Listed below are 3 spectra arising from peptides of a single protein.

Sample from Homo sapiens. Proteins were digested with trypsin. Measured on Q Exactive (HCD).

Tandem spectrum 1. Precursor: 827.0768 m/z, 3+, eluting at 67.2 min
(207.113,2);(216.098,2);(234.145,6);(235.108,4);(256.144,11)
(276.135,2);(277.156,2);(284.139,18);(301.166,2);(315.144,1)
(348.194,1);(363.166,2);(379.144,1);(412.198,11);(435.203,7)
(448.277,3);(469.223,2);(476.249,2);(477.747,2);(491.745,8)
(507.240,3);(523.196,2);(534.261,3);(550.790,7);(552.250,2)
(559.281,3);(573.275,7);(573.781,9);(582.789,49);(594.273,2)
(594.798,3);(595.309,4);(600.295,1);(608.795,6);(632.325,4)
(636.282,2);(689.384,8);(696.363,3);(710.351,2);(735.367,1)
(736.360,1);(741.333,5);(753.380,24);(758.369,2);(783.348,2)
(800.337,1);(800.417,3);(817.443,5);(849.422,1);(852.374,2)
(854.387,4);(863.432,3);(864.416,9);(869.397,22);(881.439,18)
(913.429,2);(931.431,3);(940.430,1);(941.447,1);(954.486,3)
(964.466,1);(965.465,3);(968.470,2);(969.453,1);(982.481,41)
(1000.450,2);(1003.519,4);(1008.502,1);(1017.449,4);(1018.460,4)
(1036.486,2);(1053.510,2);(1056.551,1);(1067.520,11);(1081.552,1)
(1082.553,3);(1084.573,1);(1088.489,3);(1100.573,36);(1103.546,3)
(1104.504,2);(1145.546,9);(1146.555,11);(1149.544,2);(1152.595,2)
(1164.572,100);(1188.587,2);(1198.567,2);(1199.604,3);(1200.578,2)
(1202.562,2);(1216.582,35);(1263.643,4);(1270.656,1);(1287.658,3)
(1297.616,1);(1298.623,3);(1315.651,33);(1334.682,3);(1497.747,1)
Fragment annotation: 207.113: internal SF-CO, 234.145: y(2), 235.108: internal SF, 256.144: internal PW-CO, 276.135: internal FQ, 277.156: internal IY, 284.139: internal PW, 315.144: internal WQ, 348.194: internal IYA, 363.166: internal SFQ, 379.144: internal AFC[Carbamidomethyl], 412.198: internal PWQ, 435.203: b(7)(2+), 448.277: y(4), 476.249: internal SFQI, 491.745: b(8)(2+), 507.240: b(4), 523.196: internal C[Carbamidomethyl]SFQ, 534.261: y(9)(2+), 550.790: y(10)-CH4SO(2+), 573.275: b(9)(2+), 573.781: y(10)-H2O(2+), 582.789: y(10)(2+), 594.273: b(5), 595.309: y(5), 608.795: b(10)(2+), 632.325: y(11)(2+), 689.384: y(7)-CH4SO, 696.363: y(6), 735.367: y(7)-H2O, 736.360: y(7)-NH3, 741.333: b(6), 753.380: y(7), 817.443: y(8)-CH4SO, 852.374: b(7)-NH3, 863.432: y(8)-H2O, 864.416: y(8)-NH3, 869.397: b(7), 881.439: y(8), 954.486: a(8), 964.466: b(8)-H2O, 982.481: b(8), 1003.519: y(9)-CH4SO, 1067.520: y(9), 1100.573: y(10)-CH4SO, 1145.546: b(9), 1146.555: y(10)-H2O, 1164.572: y(10), 1188.587: a(10), 1198.567: b(10)-H2O, 1216.582: b(10), 1263.643: y(11), 1287.658: a(11), 1298.623: b(11)-NH3, 1315.651: b(11), 1334.682: y(12), 1497.747: y(13)
Top candidate: KAFC[Carbamidomethyl]SFQIYAVPWQGTM[Oxidation]TLSK 99%

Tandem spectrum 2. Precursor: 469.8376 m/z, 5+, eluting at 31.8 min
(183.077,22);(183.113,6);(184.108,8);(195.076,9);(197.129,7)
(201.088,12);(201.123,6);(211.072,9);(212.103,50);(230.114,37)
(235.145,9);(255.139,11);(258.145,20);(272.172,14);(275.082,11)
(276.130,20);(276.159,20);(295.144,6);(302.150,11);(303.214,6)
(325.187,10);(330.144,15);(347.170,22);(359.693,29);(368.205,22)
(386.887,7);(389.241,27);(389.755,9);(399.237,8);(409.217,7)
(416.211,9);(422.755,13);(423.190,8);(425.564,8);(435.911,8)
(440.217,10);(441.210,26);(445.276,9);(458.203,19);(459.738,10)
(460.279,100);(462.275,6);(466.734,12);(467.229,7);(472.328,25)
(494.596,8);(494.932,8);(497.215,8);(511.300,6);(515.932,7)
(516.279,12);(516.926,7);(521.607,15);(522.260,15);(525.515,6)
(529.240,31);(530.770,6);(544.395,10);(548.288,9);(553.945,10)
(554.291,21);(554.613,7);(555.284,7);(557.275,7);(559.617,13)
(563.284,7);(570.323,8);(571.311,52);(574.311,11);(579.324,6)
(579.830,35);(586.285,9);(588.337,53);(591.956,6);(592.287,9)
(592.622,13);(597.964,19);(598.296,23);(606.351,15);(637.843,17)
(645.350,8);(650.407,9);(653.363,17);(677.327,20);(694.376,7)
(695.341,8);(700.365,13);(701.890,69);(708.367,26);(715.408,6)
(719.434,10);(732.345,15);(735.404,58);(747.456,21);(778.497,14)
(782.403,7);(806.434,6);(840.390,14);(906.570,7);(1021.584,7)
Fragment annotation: 212.103: b(2)-H2O, 230.114: b(2), 303.214: y(2), 325.187: internal PNL, 386.887: y(9)(3+), 389.755: y(6)(2+), 435.911: y(10)(3+), 440.217: internal PNLD, 441.210: b(4), 445.276: y(7)-NH3(2+), 497.215: internal PFHD, 511.300: y(8)(2+), 521.607: y(12)(3+), 544.395: y(4), 554.291: b(5), 559.617: y(13)(3+), 571.311: y(9)-NH3(2+), 579.830: y(9)(2+), 597.964: y(14)(3+), 598.296: y(14)(3+)+i, 653.363: y(10)(2+), 701.890: y(11)(2+), 778.497: y(6), 906.570: y(7), 1021.584: y(8)
Top candidate: TQPNLDNC[Carbamidomethyl]PFHDQPHLKRK 99%
Apparently also in the isolation window: EAFQALEK, charge 2, m/z 468.24; its peaks: 201.088: b(2), 389.241: y(3), 460.279: y(4), 588.337: y(5), 735.404: y(6)

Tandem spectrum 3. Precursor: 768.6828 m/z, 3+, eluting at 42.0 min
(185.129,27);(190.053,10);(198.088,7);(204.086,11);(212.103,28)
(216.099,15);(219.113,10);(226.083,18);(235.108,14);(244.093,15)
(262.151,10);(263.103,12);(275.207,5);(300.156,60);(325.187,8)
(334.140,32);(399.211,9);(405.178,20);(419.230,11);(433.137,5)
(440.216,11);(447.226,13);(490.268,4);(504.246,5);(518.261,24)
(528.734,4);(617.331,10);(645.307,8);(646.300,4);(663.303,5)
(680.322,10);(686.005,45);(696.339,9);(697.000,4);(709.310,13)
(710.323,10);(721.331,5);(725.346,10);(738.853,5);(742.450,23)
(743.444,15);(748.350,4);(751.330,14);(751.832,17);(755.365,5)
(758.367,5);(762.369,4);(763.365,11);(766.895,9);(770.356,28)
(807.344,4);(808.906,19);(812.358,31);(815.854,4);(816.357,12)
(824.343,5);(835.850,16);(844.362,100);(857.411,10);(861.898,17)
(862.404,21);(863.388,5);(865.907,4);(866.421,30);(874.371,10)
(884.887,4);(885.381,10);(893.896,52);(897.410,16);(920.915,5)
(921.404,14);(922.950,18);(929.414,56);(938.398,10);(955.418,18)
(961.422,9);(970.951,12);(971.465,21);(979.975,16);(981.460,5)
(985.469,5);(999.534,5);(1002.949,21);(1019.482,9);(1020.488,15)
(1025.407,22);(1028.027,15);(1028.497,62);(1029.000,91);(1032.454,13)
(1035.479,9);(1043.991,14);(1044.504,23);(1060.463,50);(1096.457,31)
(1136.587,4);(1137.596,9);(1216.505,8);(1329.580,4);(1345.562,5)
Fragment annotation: 185.129: b(2), 262.151: y(2), 300.156: b(3), 334.140: internal DFA, 399.211: y(3), 419.230: a(4), 447.226: b(4), 490.268: a(5), 518.261: b(5), 617.331: b(6), 645.307: y(5)-CH4SO, 709.310: y(5), 751.330: y(12)(2+), 751.832: y(12)(2+)+i, 807.344: y(13)-NH3(2+), 812.358: y(14)-CH4SO(2+), 815.854: y(13)(2+), 824.343: y(6), 835.850: y(14)-NH3(2+), 844.362: y(14)(2+), 861.898: y(15)-CH4SO(2+), 862.404: y(15)-CH4SO(2+)+i, 884.887: y(15)-H2O(2+), 885.381: y(15)-NH3(2+), 893.896: y(15)(2+), 897.410: y(16)-CH4SO(2+), 929.414: y(16)(2+), 970.951: y(17)-CH4SO(2+), 1002.949: y(17)(2+), 1025.407: y(8), 1032.454: y(9)-CH4SO, 1060.463: y(18)(2+), 1096.457: y(9)
Top candidate: ALDFAVGEYNKASNDM[Oxidation]YHSR 99%

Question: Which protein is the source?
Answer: Cystatin-C (CST3, P01034).

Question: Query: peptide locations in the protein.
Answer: ALDFAVGEYNKASNDMYHSR (52-71), TQPNLDNCPFHDQPHLKRK (102-120), KAFCSFQIYAVPWQGTMTLSK (120-140).

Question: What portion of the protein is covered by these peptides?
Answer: That is 59 of 146 residues, so 40%.